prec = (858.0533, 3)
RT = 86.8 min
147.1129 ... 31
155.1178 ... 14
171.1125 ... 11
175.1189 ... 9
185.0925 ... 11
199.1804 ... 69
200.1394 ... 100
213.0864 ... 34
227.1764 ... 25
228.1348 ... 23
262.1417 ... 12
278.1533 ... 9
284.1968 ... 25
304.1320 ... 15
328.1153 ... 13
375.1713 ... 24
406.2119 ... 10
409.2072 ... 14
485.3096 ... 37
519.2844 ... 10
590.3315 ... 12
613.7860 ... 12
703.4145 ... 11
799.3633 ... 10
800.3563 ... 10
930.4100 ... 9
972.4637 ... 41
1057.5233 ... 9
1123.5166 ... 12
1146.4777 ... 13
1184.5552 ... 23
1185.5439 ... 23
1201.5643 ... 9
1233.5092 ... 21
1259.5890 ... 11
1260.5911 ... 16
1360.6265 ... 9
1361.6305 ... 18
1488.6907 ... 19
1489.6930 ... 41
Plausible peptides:
1. (cam)-AVM(ox)VSHYIHDLSSEMFNEFDK, 65%
Peak assignments: 147.11 (y1); 200.14 (a2); 228.13 (b2); 262.14 (y2); 375.17 (b3); 409.21 (y3); 613.79 (b10²⁺); 799.36 (y6); 930.41 (y7); 1146.48 (y9); 1233.51 (y10)

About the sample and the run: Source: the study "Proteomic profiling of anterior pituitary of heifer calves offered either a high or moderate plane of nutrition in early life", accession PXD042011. The analysed material came from Bos taurus. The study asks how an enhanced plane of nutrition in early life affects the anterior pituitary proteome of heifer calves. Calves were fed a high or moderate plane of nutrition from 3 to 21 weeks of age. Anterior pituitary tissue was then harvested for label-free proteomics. Experimental condition: material: anterior pituitary; time: 21 weeks of age. The proteins had been digested by trypsin. The peptide ions were fragmented by HCD; the mass spectrometer was Q Exactive HF.